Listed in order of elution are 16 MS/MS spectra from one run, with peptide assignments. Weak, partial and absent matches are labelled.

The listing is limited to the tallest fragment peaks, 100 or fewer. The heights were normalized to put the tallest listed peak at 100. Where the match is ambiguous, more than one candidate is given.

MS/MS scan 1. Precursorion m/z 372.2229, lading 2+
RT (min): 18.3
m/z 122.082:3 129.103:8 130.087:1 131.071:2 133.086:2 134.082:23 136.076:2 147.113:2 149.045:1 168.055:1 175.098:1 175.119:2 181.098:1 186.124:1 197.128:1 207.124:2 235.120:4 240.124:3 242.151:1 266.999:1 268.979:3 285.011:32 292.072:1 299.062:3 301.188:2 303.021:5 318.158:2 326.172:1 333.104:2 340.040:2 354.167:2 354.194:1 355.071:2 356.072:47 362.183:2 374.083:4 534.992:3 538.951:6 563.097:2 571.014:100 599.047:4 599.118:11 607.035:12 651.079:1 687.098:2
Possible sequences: unidentified

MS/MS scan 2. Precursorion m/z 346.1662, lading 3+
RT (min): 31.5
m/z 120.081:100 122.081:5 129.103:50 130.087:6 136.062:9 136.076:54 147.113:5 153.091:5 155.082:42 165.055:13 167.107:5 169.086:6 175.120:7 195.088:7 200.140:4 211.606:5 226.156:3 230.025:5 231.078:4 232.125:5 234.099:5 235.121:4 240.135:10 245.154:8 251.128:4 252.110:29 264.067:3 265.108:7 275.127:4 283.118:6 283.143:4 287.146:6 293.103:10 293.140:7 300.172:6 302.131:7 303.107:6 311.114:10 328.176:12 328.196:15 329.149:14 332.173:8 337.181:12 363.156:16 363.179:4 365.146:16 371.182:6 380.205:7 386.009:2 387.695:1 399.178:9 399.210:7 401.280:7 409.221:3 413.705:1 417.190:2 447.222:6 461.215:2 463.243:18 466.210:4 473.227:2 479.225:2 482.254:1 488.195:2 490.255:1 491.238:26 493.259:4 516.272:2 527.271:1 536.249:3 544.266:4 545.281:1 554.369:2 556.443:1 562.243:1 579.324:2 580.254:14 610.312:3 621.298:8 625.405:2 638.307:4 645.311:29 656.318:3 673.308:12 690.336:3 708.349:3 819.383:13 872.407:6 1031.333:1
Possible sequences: {"EAQKGGHFY": 0.95}
PTMs: none; Formula: C47H65N13O14; Cleavages seen: 4 of 8; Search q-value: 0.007; Order not fixed by the main ion series: E1-Q3, F8-Y9
Explained peaks: 120.081 immonium F; 136.076 immonium Y; 252.110 internal-GGH; 328.196 internal-AQK; 329.149 b3; 580.254 y5; 819.383 y7-NH3; 399.178 internal-GGHF; 380.205 internal-KGGH; 466.210 y3; 690.336 b7-H2O; 708.349 b7

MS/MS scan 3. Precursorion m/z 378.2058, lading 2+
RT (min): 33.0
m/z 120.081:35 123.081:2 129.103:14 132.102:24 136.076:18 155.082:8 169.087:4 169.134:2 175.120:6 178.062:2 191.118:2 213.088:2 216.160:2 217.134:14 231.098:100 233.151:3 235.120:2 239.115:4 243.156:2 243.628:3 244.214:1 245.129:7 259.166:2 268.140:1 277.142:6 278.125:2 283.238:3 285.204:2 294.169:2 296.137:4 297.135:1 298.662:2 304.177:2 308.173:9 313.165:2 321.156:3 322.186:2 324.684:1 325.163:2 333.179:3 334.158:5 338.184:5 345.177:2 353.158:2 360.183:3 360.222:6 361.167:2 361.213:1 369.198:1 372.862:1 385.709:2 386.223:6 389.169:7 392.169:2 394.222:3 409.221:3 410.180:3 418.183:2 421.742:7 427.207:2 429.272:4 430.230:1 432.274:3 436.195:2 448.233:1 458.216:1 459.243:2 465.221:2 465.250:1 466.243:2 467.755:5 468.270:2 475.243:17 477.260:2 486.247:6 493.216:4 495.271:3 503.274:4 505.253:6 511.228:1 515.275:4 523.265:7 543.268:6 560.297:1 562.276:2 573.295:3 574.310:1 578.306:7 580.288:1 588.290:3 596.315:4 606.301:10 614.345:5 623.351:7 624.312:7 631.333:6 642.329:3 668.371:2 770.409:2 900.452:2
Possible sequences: no confident match

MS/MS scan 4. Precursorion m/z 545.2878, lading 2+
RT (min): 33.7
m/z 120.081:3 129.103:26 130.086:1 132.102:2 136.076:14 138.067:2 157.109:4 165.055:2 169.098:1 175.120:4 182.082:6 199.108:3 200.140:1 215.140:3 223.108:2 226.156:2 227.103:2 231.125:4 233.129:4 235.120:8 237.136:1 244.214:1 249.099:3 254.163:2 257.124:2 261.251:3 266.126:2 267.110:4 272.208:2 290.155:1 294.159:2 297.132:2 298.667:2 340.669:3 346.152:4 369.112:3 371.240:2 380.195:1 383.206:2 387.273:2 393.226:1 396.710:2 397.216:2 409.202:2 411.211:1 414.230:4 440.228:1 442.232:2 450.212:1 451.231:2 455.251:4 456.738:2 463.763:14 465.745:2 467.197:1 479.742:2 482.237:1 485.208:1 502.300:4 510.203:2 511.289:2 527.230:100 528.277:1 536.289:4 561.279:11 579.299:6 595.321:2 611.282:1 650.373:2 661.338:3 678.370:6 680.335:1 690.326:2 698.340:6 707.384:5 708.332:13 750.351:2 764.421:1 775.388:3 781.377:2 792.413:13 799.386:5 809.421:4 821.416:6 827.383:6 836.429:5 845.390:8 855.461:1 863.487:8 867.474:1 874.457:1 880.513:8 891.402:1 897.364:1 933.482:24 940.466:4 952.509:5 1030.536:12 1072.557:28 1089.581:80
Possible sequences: {"HPESKHEIL": 0.90}
PTMs: none; Formula: C48H76N14O15; Cleavages seen: 5 of 8; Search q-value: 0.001; Order not fixed by the main ion series: E3-K5, H6-E7
Explained peaks: 561.279 b5-H2O; 845.390 b7; 235.120 b2; 827.383 b7-H2O; 698.340 b6-H2O; 952.509 y8; 346.152 b3-H2O; 536.289 prec-H2O^2; 940.466 b8-H2O; 479.742 b8^2; 511.289 y4; 132.102 y1; 855.461 y7

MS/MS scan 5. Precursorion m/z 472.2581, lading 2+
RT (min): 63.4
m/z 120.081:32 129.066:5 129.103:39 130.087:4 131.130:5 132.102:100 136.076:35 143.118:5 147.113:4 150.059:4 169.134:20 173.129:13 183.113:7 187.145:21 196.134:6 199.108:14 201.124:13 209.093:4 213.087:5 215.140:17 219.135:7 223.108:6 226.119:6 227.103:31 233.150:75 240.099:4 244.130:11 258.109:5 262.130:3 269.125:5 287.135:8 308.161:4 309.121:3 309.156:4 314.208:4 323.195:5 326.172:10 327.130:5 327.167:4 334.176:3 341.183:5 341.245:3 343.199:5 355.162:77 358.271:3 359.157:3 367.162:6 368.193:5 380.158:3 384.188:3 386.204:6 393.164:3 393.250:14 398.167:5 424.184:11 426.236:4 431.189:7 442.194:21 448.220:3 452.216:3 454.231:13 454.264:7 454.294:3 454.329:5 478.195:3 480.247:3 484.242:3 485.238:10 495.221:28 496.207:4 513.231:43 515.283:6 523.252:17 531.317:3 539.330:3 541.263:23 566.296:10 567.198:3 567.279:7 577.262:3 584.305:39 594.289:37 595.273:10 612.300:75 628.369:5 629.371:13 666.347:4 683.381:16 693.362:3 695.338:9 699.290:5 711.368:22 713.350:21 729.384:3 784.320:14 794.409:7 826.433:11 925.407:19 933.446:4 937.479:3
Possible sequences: {"VPEQSAVTL": 0.98}
PTMs: none; Formula: C41H70N10O15; Cleavages seen: 6 of 8; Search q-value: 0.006; Order not fixed by the main ion series: V1-E3
Explained peaks: 132.102 y1; 355.162 internal-PEQ; 612.300 b6; 233.150 y2; 513.231 internal-PEQSA; 584.305 a6; 594.289 b6-H2O; 541.263 b5; 711.368 b7; 442.194 internal-PEQS; 169.134 a2; 523.252 b5-H2O; 215.140 y2-H2O; 454.231 b4; 826.433 y8-H2O; 326.172 b3; 595.273 b6-NH3; 287.135 internal-QSA; 794.409 b8-H2O; 386.204 internal-QSAV; 269.125 internal-QSA-H2O; 314.208 y3-H2O; 426.236 a4; 308.161 b3-H2O; 729.384 y7-H2O; 693.362 b7-H2O

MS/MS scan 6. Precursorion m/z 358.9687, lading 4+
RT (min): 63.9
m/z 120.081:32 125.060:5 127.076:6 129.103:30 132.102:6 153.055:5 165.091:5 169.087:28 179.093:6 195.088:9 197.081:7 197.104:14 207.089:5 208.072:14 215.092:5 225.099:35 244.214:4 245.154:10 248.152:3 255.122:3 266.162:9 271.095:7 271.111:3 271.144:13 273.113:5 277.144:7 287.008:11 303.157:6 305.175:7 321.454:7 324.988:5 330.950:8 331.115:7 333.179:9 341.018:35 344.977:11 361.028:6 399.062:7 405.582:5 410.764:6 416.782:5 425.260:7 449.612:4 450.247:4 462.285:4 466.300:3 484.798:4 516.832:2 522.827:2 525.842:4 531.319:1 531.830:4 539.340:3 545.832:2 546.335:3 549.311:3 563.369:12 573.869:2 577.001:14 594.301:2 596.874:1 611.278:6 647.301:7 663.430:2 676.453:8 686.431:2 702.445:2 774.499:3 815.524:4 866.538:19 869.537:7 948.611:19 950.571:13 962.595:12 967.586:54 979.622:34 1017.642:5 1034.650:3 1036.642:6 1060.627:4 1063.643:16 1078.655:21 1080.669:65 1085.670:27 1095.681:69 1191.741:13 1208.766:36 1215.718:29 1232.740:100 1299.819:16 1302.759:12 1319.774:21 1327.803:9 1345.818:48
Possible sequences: {"SHKTFRIKRFL": 0.99}
PTMs: none; Formula: C67H109N21O14; Cleavages seen: 8 of 10; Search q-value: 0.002; Order not fixed by the main ion series: K8-F10
Explained peaks: 1080.669 y8; 1345.818 y10; 1208.766 y9; 225.099 b2; 979.622 y7; 120.081 immonium F; 1063.643 y8-NH3; 197.104 a2; 1191.741 y9-NH3; 563.369 y4; 962.595 y7-NH3; 1327.803 y10-H2O; 676.453 y5; 132.102 y1; 416.782 y6^2; 207.089 b2-H2O; 531.830 y8-H2O^2; 815.524 y6-NH3; 546.335 y4-NH3

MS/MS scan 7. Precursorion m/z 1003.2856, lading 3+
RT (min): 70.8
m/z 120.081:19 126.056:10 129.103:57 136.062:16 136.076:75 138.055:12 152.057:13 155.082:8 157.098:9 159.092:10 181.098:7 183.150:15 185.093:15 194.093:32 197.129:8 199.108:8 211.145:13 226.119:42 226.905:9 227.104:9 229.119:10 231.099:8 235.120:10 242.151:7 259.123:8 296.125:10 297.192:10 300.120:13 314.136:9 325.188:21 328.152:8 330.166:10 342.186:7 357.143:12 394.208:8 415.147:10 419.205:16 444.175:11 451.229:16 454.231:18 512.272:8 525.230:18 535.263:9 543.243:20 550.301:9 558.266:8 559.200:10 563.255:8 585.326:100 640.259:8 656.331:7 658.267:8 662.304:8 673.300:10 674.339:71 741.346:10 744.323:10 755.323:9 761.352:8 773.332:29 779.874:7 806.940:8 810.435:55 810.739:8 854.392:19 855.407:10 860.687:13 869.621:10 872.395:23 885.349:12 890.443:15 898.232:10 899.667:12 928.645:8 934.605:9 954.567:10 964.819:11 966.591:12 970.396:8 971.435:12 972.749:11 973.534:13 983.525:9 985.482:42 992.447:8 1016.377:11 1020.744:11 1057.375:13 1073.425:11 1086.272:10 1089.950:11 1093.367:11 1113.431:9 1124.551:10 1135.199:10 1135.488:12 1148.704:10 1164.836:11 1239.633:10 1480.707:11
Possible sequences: no confident match

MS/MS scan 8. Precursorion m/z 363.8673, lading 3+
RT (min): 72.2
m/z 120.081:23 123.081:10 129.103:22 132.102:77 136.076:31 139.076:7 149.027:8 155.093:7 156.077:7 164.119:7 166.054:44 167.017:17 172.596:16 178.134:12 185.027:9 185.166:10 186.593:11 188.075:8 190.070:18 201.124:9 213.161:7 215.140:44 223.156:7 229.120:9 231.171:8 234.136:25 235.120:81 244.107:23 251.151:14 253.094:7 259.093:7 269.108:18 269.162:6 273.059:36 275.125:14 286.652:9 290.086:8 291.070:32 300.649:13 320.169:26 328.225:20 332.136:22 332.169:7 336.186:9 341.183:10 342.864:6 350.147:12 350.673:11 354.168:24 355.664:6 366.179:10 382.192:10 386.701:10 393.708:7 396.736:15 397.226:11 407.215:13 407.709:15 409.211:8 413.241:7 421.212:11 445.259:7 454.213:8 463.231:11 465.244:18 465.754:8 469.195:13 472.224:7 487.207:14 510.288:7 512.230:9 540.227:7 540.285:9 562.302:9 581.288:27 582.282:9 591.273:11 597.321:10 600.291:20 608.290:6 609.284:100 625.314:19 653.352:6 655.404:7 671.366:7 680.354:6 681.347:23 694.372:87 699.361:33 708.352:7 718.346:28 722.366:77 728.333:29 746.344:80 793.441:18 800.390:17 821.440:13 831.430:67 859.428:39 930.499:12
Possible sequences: {"HPDKMHLVL": 0.95}
PTMs: none; Formula: C49H80N14O12S; Cleavages seen: 6 of 8; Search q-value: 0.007; Order not fixed by the main ion series: H1-P2, K4-M5
Explained peaks: 609.284 b5; 235.120 b2; 746.344 b6; 132.102 y1; 722.366 internal-PDKMHL; 831.430 a7; 859.428 b7; 728.333 b6-H2O; 718.346 a6; 581.288 a5; 332.136 b3-H2O; 350.147 b3; 591.273 b5-H2O; 421.212 b7-H2O^2; 382.192 internal-MHL; 341.183 internal-PDK; 512.230 internal-DKMH; 231.171 y2; 213.161 y2-H2O; 510.288 internal-KMHL; 472.224 internal-PDKM

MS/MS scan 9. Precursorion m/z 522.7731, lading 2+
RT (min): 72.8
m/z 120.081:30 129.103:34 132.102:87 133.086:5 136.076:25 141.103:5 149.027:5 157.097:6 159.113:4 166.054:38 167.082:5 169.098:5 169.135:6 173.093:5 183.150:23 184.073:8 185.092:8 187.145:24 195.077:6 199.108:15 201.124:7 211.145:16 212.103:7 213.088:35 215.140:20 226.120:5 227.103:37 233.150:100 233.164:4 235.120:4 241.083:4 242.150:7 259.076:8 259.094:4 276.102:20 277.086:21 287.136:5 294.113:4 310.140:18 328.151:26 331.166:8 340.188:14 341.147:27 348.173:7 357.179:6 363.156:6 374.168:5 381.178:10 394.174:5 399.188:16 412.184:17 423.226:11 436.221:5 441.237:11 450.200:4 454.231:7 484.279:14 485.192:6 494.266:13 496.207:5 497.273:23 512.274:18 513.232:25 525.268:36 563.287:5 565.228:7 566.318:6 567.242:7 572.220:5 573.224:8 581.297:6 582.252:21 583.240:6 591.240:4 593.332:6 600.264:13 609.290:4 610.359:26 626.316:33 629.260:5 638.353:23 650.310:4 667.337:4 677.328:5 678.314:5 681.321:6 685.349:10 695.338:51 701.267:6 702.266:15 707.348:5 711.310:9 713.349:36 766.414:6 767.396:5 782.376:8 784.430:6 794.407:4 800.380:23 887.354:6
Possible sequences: {"LPAGDALLQM[Oxidation]": 0.80, "PAGDALLQM[Oxidation]I": 0.10}
Explained peaks (top candidate): 166.054 y1; 525.268 b6; 610.359 a7; 497.273 a6; 183.150 a2; 638.353 b7; 277.086 y2-NH3; 276.102 y2-H2O; 211.145 b2; 454.231 b5; 436.221 b5-H2O; 294.113 y2

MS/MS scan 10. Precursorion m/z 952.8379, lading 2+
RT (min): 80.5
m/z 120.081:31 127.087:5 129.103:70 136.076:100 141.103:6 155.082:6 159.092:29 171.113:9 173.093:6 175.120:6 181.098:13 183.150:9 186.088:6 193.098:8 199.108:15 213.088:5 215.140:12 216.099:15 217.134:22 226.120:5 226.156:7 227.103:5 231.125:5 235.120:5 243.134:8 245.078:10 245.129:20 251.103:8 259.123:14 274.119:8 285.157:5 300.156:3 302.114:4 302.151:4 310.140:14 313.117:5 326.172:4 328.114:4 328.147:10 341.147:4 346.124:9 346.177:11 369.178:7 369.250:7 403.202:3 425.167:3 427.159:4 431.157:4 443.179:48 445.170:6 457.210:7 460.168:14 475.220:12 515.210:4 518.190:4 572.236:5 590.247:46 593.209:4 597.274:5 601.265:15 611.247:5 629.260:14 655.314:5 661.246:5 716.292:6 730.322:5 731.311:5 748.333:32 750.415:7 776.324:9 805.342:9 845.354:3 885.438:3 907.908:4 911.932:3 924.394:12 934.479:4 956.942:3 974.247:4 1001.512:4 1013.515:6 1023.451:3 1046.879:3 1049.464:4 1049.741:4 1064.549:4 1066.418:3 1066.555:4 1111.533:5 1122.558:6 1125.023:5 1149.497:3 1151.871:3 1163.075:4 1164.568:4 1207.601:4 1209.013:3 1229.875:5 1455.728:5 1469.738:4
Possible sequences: none found

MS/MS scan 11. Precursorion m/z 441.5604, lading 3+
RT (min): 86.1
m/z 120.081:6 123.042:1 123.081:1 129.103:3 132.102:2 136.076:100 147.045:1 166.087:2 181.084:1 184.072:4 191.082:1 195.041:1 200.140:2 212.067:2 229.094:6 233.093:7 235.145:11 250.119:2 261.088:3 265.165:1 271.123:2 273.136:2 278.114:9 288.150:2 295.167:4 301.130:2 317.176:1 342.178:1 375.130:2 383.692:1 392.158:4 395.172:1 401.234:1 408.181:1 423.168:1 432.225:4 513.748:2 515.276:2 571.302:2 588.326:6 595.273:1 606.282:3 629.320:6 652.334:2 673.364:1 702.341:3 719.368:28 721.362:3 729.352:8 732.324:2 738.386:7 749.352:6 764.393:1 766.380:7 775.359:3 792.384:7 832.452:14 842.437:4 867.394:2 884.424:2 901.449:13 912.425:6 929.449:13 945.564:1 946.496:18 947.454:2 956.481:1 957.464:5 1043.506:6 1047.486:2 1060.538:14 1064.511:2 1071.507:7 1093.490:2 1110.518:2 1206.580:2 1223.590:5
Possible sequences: {"VYNNIMRHYL": 0.99}
PTMs: none; Formula: C60H91N17O15S; Cleavages seen: 8 of 9; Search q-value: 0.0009; Order not fixed by the main ion series: V1-Y2
Explained peaks: 136.076 immonium Y; 719.368 y5; 946.496 y7; 832.452 y6; 1060.538 y8; 235.145 a2; 278.114 internal-YN; 229.094 internal-NN; 588.326 y4; 1043.506 y8-NH3; 295.167 y2; 432.225 y3; 392.158 internal-YNN; 702.341 y5-NH3; 301.130 internal-HY; 571.302 y4-NH3; 273.136 internal-HY-CO; 250.119 internal-YN-CO; 1206.580 y9-NH3; 132.102 y1; 515.276 internal-NIMR; 288.150 internal-MR; 342.178 internal-NNI; 401.234 internal-IMR

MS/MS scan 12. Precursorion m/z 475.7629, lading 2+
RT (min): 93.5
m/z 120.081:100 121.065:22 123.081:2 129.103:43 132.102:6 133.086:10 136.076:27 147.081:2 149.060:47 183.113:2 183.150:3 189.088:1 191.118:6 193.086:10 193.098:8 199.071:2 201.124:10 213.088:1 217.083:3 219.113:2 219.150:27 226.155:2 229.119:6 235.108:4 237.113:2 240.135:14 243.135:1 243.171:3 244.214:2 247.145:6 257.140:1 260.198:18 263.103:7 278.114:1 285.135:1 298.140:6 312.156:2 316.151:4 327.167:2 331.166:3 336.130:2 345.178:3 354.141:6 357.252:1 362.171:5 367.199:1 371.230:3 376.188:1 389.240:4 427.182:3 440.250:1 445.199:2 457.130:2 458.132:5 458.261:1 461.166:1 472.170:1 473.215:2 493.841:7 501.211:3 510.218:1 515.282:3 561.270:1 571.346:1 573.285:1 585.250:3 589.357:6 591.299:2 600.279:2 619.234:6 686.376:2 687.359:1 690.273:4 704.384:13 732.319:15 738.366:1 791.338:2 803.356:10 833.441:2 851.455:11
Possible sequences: {"VFDLSEKL": 0.95}
PTMs: none; Formula: C44H71N9O14; Cleavages seen: 6 of 7; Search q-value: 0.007; Order not fixed by the main ion series: L4-S5
Explained peaks: 120.081 immonium F; 219.150 a2; 260.198 y2; 704.384 y6; 851.455 y7; 589.357 y5; 247.145 b2; 132.102 y1; 298.140 internal-DLS-H2O; 362.171 b3; 389.240 y3; 316.151 internal-DLS; 243.171 y2-NH3; 371.230 y3-H2O; 345.178 internal-SEK; 686.376 y6-H2O; 833.441 y7-H2O; 327.167 internal-SEK-H2O; 458.261 y4-H2O; 376.188 internal-FDL; 687.359 y6-NH3; 571.346 y5-H2O

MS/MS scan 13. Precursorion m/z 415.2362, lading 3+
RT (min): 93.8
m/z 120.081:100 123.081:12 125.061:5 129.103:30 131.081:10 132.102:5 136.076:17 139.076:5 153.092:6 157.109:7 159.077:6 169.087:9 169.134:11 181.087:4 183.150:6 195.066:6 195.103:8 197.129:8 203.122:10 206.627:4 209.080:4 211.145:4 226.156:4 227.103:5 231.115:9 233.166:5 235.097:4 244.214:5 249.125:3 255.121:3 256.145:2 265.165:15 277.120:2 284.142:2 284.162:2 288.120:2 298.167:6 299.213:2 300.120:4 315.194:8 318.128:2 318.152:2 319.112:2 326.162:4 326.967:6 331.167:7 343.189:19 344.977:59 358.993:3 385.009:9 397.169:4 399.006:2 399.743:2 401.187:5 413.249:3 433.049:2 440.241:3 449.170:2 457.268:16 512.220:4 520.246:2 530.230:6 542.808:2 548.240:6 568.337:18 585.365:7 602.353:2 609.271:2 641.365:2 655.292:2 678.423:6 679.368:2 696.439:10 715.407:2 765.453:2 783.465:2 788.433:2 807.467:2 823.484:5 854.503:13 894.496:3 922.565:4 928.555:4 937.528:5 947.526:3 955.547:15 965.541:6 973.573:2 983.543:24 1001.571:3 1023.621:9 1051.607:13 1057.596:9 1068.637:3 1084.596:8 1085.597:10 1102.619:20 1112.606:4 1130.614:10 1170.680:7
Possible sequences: unknown

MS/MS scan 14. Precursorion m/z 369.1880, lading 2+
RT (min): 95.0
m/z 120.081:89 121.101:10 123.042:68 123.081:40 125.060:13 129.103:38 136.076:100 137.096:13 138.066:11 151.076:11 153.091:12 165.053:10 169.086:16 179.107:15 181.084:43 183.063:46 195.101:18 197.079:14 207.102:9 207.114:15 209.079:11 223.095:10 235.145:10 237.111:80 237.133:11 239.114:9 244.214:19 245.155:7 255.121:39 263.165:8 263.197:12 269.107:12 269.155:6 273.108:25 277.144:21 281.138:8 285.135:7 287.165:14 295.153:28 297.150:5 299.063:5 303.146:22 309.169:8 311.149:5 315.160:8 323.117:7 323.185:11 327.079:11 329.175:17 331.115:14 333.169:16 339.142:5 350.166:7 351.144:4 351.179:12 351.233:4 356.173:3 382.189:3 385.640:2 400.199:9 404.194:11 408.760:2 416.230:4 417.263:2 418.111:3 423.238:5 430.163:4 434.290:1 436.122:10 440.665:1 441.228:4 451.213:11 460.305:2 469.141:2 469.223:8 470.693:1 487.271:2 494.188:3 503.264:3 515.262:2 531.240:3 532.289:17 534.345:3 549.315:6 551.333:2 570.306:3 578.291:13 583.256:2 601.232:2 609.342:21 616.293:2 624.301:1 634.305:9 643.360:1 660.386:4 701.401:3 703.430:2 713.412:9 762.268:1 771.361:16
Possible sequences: unknown

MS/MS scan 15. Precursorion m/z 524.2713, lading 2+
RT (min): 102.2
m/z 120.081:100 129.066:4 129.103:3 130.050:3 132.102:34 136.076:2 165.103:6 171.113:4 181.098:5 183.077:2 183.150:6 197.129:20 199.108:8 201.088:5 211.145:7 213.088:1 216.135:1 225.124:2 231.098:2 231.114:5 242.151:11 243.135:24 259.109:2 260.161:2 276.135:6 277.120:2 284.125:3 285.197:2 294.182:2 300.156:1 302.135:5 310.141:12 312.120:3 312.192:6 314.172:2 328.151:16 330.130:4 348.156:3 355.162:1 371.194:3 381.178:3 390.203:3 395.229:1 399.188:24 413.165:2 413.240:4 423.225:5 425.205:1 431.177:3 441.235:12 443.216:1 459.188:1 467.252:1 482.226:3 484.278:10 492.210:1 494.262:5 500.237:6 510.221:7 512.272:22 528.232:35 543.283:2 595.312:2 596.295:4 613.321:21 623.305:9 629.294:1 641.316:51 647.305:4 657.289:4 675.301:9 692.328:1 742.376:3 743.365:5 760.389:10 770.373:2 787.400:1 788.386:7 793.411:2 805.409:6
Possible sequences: {"LPTEAEFQL": 0.98}
PTMs: none; Formula: C48H74N10O16; Cleavages seen: 7 of 8; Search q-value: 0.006; Order not fixed by the main ion series: L1-P2
Explained peaks: 120.081 immonium F; 641.316 b6; 528.232 internal-PTEAE; 132.102 y1; 243.135 y2-NH3; 399.188 internal-PTEA; 512.272 b5; 613.321 a6; 328.151 internal-PTE; 310.141 internal-PTE-H2O; 441.235 b4; 242.151 y2-H2O; 760.389 a7; 484.278 a5; 675.301 internal-PTEAEF; 623.305 b6-H2O; 199.108 internal-PT; 788.386 b7; 211.145 b2; 183.150 a2; 312.192 b3; 276.135 internal-FQ; 423.225 b4-H2O; 181.098 internal-PT-H2O; 201.088 internal-EA; 494.262 b5-H2O; 302.135 internal-TEA; 330.130 internal-EAE; 171.113 internal-PT-CO; 413.240 a4; 284.125 internal-TEA-H2O; 312.120 internal-EAE-H2O; 390.203 y3-NH3; 431.177 internal-TEAE; 348.156 internal-AEF; 259.109 internal-EF-H2O; 294.182 b3-H2O; 231.098 internal-TE; 770.373 b7-H2O; 260.161 y2; 277.120 internal-EF; 183.077 internal-EA-H2O; 213.088 internal-TE-H2O

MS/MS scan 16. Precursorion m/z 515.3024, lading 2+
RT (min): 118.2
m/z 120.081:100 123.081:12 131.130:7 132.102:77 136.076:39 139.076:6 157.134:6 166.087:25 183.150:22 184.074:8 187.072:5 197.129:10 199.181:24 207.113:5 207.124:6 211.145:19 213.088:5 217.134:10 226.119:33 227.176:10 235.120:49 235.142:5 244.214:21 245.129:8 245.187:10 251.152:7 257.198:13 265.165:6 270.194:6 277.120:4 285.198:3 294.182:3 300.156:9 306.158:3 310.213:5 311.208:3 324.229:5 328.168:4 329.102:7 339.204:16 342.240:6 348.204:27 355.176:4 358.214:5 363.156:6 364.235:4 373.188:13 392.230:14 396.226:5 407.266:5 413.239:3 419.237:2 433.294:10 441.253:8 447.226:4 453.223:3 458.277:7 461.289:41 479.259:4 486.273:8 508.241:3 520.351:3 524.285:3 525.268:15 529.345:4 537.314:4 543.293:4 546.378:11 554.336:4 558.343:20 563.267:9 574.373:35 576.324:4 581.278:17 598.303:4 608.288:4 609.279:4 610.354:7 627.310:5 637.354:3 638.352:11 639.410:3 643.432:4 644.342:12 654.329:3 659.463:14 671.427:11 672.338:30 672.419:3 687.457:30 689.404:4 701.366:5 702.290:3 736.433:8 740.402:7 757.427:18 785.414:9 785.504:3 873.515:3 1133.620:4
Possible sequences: {"FPQIGELIL": 0.99}
PTMs: none; Formula: C50H80N10O13; Cleavages seen: 7 of 8; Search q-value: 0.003; Order not fixed by the main ion series: F1-P2
Explained peaks: 120.081 immonium F; 132.102 y1; 672.338 b6; 757.427 a7; 339.204 internal-PQI; 525.268 internal-PQIGE; 373.188 b3; 644.342 a6; 638.352 internal-PQIGEL; 245.187 y2; 227.176 y2-H2O; 217.134 a2; 300.156 internal-IGE; 785.414 b7; 245.129 b2; 486.273 b4; 458.277 a4; 396.226 internal-PQIG; 543.293 b5; 355.176 b3-H2O; 639.410 y6-H2O; 413.239 internal-IGEL; 654.329 b6-H2O

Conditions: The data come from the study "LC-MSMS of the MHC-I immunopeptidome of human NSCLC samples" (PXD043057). Species: Homo sapiens. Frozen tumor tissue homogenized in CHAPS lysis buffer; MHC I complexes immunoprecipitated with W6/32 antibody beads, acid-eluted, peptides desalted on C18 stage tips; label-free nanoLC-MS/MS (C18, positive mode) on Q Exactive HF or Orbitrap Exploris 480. The sample: material: lung tumor tissue; clinical group: non-small cell lung carcinoma; extract: MHC class I immunoprecipitation (W6/32), eluted peptides. A protease was not used on the sample before the peptides were measured.